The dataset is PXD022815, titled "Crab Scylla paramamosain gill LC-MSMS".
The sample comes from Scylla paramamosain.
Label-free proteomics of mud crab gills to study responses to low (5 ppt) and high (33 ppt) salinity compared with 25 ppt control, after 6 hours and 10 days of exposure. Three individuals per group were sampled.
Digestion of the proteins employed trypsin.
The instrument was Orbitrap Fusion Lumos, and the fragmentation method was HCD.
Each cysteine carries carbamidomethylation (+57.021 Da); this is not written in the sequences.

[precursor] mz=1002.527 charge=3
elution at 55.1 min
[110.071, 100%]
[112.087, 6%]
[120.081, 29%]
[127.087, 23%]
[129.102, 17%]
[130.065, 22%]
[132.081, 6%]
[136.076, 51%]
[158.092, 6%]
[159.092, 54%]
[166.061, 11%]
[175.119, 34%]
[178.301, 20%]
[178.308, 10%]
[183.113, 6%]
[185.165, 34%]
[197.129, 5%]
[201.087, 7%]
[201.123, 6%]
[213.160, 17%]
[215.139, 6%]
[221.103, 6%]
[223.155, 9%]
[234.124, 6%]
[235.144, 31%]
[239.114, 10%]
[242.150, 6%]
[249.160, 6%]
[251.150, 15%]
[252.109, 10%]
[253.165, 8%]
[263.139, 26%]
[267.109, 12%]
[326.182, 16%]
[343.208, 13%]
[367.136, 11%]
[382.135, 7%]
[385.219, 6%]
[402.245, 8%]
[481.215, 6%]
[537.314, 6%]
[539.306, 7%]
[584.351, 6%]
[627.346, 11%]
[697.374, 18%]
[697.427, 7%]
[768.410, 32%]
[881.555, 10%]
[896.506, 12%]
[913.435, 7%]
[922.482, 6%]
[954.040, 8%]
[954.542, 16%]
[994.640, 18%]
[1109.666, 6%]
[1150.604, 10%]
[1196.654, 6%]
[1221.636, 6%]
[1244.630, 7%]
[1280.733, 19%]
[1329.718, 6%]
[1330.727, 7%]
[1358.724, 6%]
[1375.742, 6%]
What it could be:
1. VIIHEDYNDLRIEDGNDIALIQLPAR 90%
Modifications: none; Monoisotopic mass: 3004.5618 Da; Intensity explained: 40%; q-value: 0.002; Observed mass: 3004.559 Da; Residues whose order the peaks leave open: V1-I2, I3-D9, L10-D14, G15-N16, A19-I21, Q22-L23, P24-A25
Explained peaks: 110.071 immonium H, 112.087 immonium R-NH3, 136.076 immonium Y, 158.092 y1-NH3, 175.119 y1, 185.165 a2, 213.160 b2, 326.182 y3-NH3, 343.208 y3, 382.135 internal HED, 385.219 internal DLR, 584.351 y5, 881.555 y8, 954.040 y17++, 954.542 y17++ isotope, 994.640 y9, 1109.666 y10, 1280.733 y12